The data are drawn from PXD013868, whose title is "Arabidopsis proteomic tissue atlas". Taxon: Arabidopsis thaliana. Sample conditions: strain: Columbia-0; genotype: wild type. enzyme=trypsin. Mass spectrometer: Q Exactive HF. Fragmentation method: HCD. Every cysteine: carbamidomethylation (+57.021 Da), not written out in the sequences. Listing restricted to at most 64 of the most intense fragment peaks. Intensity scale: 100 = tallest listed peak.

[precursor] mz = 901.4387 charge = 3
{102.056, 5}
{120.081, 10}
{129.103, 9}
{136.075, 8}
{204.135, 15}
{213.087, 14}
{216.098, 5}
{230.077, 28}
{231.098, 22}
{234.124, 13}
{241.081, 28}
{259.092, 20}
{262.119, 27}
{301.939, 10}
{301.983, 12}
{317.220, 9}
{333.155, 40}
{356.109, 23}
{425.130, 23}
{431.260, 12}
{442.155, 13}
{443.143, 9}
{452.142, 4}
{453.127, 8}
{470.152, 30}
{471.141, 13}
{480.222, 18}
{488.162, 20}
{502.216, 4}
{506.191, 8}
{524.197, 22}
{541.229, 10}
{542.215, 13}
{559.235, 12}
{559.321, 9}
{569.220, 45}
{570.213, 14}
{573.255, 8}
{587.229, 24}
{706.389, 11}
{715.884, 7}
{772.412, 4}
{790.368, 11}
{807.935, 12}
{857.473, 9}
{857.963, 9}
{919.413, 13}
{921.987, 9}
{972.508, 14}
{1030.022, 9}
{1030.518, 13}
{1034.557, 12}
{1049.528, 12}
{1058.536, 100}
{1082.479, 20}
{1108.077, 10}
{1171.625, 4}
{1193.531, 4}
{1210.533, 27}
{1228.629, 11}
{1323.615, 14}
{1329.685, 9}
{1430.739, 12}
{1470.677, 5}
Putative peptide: EEDNVGDTEVALTTGHSQLFQNLGK (confidence 99%)
Chemical formula: C114H180N32O44
Monoisotopic mass: 2701.2831 Da
Mass error: +4.1 ppm
Explained intensity: 63%
Backbone bonds with an ion: 19 of 24
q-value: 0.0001
Precursor neutral mass: 2701.294 Da
Labelled peaks: 1058.536 y20²⁺; 569.220 b5-H2O; 470.152 b4-H2O; 241.081 b2-H2O; 230.077 internal DN; 587.229 b5; 356.109 b3-H2O; 231.098 a2; 259.092 b2; 488.162 b4; 204.135 y2; 972.508 y18²⁺; 570.213 b5-NH3; 471.141 b4-NH3; 1030.518 y19²⁺ M+1; 431.260 y4; 559.235 a5; 807.935 y15²⁺; 1049.528 y20-H2O²⁺; 1034.557 y9; 1430.739 y13; 1228.629 y11; 706.389 y6; 1108.077 y21²⁺; 120.081 imm(F); 921.987 y17²⁺; 1329.685 y12; 129.103 y1-H2O; 317.220 y3; 857.473 y16²⁺; 559.321 y5; 1030.022 y19²⁺; 715.884 y13²⁺; 216.098 internal SQ; 102.056 a1; 1193.531 b22²⁺; 772.412 y14²⁺; 1171.625 y10
Looks chimeric with: NFAFIQYEAQEDATR, 2+, precursor 901.92. Ions: 262.119 b2; 333.155 b3; 480.222 b4; 790.368 y7; 919.413 y8; 1082.479 y9; 1210.533 y10; 1323.615 y11; 1470.677 y12